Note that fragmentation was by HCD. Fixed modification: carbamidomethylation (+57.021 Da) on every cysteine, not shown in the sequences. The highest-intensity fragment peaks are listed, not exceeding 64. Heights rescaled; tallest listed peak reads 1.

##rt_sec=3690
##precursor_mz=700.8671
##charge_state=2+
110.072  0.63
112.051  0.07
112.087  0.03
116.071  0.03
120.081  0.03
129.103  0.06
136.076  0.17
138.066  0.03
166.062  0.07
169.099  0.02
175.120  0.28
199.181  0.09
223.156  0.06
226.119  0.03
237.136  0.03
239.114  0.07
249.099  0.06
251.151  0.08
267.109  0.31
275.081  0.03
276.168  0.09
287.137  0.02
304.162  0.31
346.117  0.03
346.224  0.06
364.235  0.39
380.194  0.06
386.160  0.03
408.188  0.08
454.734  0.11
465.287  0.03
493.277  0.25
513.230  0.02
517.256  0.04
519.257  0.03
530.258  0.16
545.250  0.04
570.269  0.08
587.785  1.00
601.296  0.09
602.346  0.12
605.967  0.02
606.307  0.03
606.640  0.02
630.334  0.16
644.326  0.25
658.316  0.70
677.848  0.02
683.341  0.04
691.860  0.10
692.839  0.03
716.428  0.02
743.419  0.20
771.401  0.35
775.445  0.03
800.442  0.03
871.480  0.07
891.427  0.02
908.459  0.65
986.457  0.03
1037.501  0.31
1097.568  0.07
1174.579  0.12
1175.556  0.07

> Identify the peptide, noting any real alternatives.
ILHQ(+0.98)HLGAPEER
Probability: 0.99

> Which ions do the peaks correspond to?
175.120 → y1+
304.162 → y2+
530.258 → y4+
601.296 → y5+
658.316 → y6+
771.401 → y7+
908.459 → y8+
454.734 → y8++
1037.501 → y9+
519.257 → y9++
587.785 → y10++
644.326 → y11++
364.235 → b3+
493.277 → b4+
630.334 → b5+
743.419 → b6+
800.442 → b7+
871.480 → b8+
1097.568 → b10+
287.137 → y2-NH3+
513.230 → y4-NH3+
891.427 → y8-NH3+
346.224 → b3-H2O+
199.181 → a2+
602.346 → a5+
691.860 → parent-H2O++
169.099 → internal AP
223.156 → internal LH-CO
226.119 → internal GAP
239.114 → internal HQ(+0.98)-CO
251.151 → internal LH
267.109 → internal HQ(+0.98)
380.194 → internal LHQ(+0.98)
517.256 → internal LHQ(+0.98)H
110.072 → immonium H
112.087 → immonium R-NH3

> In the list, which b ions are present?
b3, b4, b5, b6, b7, b8 and b10.

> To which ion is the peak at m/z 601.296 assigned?
For m/z 601.296, the assignment is y5+: the last 5 residues (APEER), charge 1+.

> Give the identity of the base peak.
m/z 587.785 corresponds to y10++, i.e. the last 10 residues (HQHLGAPEER), charge 2+.